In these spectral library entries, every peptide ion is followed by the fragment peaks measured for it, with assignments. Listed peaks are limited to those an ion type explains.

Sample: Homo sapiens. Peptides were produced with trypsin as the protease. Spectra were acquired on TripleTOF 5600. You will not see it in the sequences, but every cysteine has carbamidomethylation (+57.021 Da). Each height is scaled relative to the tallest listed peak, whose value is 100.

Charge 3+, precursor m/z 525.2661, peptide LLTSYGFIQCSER
86.095 55 Imm-L/I
120.079 26 Imm-F
136.077 10 Imm-Y
175.117 16 y1
199.184 9 a2
227.171 9 b2
391.203 24 y3
534.207 7 y4-NH3
551.230 70 y4
617.335 17 b6-H2O
635.347 9 b6
661.286 12 y5-H2O
662.272 37 y5-NH3
679.297 100 y5
764.406 20 b7-H2O
792.379 23 y6
939.431 7 y7
996.474 28 y8
Assignment confidence: 0.99

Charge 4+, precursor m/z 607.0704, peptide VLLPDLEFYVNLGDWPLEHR
86.094 43 Imm-L/I
110.070 12 Imm-H
120.079 40 Imm-F
136.074 36 Imm-Y
159.090 31 Imm-W
185.163 26 a2
213.157 54 b2
312.179 67 y2
326.244 12 b3
400.185 18 internal-NLGD
441.223 25 y3
538.321 22 b5
554.310 34 y4
602.282 19 internal-PDLEF
618.817 23 y10++
651.364 100 y5
651.418 12 b6
668.350 18 y11++
780.467 24 b7
837.424 22 y6
952.483 11 y7
1009.506 52 y8
1122.585 23 y9
Assignment confidence: 0.99

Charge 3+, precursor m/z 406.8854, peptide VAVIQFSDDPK
84.080 8 Imm-K-NH3
86.094 27 Imm-L/I
120.079 40 Imm-F
129.100 14 y1-H2O
143.114 14 a2
147.111 14 y1
171.110 28 b2
226.156 16 y2-H2O
244.163 100 y2
270.179 55 b3
318.089 9 internal-SDD
359.191 7 y3
412.254 7 internal-AVIQ
465.155 10 internal-FSDD
474.221 25 y4
511.320 17 b5
561.256 69 y5
641.375 7 b6-NH3
708.306 23 y6
819.356 13 y7-NH3
836.377 7 y7
Assignment confidence: 0.99